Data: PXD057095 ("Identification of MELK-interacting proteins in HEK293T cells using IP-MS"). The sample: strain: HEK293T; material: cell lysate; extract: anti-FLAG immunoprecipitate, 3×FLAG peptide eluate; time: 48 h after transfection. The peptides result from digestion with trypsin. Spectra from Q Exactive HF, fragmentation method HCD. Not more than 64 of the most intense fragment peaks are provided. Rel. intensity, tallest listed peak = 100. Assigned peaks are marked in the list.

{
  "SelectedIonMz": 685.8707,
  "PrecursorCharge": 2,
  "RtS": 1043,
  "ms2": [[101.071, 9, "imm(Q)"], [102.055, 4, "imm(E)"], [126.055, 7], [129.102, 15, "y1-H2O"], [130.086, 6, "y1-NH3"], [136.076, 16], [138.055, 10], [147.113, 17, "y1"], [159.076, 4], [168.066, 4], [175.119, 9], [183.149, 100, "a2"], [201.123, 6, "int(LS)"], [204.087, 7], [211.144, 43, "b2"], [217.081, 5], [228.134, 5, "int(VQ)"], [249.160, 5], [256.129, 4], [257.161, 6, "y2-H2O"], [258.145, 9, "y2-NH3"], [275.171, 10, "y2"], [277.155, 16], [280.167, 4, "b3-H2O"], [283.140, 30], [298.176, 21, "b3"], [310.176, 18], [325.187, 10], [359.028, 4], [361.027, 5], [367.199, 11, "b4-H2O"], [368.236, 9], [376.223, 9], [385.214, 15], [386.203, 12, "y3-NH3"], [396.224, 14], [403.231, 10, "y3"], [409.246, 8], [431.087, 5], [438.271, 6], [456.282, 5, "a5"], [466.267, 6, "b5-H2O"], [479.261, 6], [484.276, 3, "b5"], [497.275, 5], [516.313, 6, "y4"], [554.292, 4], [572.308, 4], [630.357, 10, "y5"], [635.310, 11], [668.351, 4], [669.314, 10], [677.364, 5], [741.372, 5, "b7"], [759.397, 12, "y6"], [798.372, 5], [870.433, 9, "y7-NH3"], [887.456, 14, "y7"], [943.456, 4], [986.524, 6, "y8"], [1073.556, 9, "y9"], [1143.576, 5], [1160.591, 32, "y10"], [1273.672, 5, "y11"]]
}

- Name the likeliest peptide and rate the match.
  PLSSVQENIQQK
Chance of being right: 99%
Lower-ranked matches: n/a

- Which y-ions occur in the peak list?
  y1, y2, y3, y4, y5, y6, y7, y8, y9, y10 and y11.

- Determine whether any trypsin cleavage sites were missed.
  Missed sites: 0.

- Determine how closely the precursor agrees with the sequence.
  From the calculated m/z, 685.8673, an error of +4.9 ppm follows.